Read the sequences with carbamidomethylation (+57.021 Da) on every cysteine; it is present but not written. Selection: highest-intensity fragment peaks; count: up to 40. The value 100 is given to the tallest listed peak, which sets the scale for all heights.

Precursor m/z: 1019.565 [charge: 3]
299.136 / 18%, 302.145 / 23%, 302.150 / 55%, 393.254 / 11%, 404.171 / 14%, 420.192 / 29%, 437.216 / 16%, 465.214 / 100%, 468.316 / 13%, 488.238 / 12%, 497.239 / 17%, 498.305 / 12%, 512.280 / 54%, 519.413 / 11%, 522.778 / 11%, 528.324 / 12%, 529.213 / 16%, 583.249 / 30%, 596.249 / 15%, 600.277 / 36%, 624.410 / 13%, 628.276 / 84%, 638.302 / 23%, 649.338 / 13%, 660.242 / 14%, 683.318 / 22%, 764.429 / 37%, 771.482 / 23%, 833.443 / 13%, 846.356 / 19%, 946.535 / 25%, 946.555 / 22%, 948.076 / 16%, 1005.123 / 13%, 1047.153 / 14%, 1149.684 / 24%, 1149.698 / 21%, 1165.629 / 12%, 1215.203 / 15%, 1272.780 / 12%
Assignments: none
Likeliest peptide: unidentified
Measured neutral mass: 3055.673 Da

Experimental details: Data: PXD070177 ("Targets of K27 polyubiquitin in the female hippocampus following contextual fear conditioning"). Sampled organism(s): Rattus norvegicus. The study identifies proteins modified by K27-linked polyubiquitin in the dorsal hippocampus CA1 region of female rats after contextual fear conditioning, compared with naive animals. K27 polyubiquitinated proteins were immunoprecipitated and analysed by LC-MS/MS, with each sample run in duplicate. Sample conditions: strain: Sprague-Dawley; material: dorsal hippocampus CA1; extract: K27 polyubiquitin immunoprecipitation; sex: female. The sample was digested using trypsin. The instrument used was Bruker Daltonics timsTOF series.